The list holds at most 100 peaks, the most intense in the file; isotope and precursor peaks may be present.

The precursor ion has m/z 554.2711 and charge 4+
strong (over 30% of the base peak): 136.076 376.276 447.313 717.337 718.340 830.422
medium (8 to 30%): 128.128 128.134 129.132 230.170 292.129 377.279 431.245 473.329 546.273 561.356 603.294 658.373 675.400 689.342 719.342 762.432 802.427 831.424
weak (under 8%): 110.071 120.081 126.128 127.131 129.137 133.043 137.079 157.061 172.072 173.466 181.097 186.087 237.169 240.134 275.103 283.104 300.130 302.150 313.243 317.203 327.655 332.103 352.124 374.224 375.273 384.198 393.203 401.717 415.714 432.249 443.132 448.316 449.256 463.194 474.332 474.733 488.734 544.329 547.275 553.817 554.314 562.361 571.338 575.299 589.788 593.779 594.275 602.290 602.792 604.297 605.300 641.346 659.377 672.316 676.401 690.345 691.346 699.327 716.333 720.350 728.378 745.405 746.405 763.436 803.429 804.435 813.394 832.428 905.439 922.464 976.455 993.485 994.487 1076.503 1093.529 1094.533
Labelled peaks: [(126.128, "reporter"), (127.131, "reporter"), (128.128, "reporter"), (128.134, "reporter"), (129.132, "reporter"), (129.137, "reporter"), (133.043, "imm. C(cam)"), (136.076, "imm. Y"), (137.079, "imm. Y iso1"), (172.072, "internal GN"), (186.087, "internal QG"), (230.170, "tag ion"), (292.129, "internal YQ"), (300.130, "internal QGN"), (317.203, "b1"), (332.103, "internal GNC[+57.0215]"), (374.224, "b2"), (376.276, "y1"), (377.279, "y1 iso1"), (431.245, "b3"), (432.249, "b3 iso1"), (447.313, "y2"), (448.316, "y2 iso1"), (463.194, "internal YQGN"), (544.329, "y3-NH3"), (546.273, "b4"), (547.275, "b4 iso1"), (561.356, "y3"), (562.361, "y3 iso1"), (575.299, "a5"), (602.290, "y9-H2O++"), (602.792, "y9-H2O++ iso1"), (603.294, "b5"), (604.297, "b5 iso1"), (605.300, "b5 iso2"), (658.373, "y4-NH3"), (659.377, "y4-NH3 iso1"), (675.400, "y4"), (676.401, "y4 iso1"), (689.342, "a6"), (690.345, "a6 iso1"), (691.346, "a6 iso2"), (699.327, "b6-H2O"), (717.337, "b6"), (718.340, "b6 iso1"), (719.342, "b6 iso2"), (720.350, "b6 iso3"), (745.405, "y5-NH3"), (746.405, "y5-NH3 iso1"), (762.432, "y5"), (763.436, "y5 iso1"), (802.427, "a7"), (803.429, "a7 iso1"), (804.435, "a7 iso2"), (813.394, "b7-NH3"), (830.422, "b7"), (831.424, "b7 iso1"), (832.428, "b7 iso2"), (905.439, "y6-NH3"), (922.464, "y6"), (976.455, "b8-NH3"), (993.485, "b8"), (994.487, "b8 iso1"), (1076.503, "y8-NH3"), (1093.529, "y8"), (1094.533, "y8 iso1")]
What it could be:
#1 [+229.1629]-SGGN[+0.9840]GNIYQGNC[+57.0215]SNNAK[+229.1629] (firm, 99%)
Monoisotopic mass: 2213.0537 Da
Error: +0.7 ppm
Explained intensity: 85%
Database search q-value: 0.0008
Protein: Hydrophobin (CTHT_0019460, G0S330)
Taxon: Chaetomium thermophilum
Measured neutral mass: 2213.055 Da
Residues the ladder does not order: G10-N11

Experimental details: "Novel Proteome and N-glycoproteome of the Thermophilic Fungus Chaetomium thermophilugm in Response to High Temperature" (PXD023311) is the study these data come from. The sample was obtained from Thermochaetoides thermophila. Conditions of this sample: strain: CGMCC 3.17990; material: mycelium; medium: CCM medium; time: 3 days growth; temperature: 30, 50 and 55 °C mixed in one TMT set; fraction: 1. The proteins were cleaved with trypsin. Acquisition details: instrument Q Exactive Plus, fragmentation HCD.